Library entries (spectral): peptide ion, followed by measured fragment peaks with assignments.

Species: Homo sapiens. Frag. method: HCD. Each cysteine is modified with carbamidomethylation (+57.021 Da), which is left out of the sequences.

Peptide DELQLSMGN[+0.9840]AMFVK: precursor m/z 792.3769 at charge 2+
120.081	10	imm(F)
129.102	11	y1-H2O+
130.086	8	y1-NH3+
147.113	19	y1+
169.134	12	?
175.119	7	?
181.061	6	?
197.129	10	?
199.071	7	?
214.155	7	internal LQ-CO
217.082	39	a2+
225.123	12	?
242.150	37	internal LQ
245.077	100	b2+
246.181	11	y2+
248.161	8	?
279.117	7	internal MF
284.161	6	?
312.155	11	?
350.153	6	internal AMF
353.182	7	?
358.161	37	b3+
375.187	11	?
393.249	18	y3+
446.259	19	?
462.164	6	?
486.219	15	b4+
522.202	8	?
524.289	19	y4+
595.327	36	y5+
710.355	14	y6+
767.376	36	y7+
883.412	6	?
898.416	20	y8+
985.447	56	y9+
1069.516	7	?
1098.533	32	y10+
1140.547	8	?
1209.564	13	y11-NH3+
1385.653	10	?
ID confidence: 99%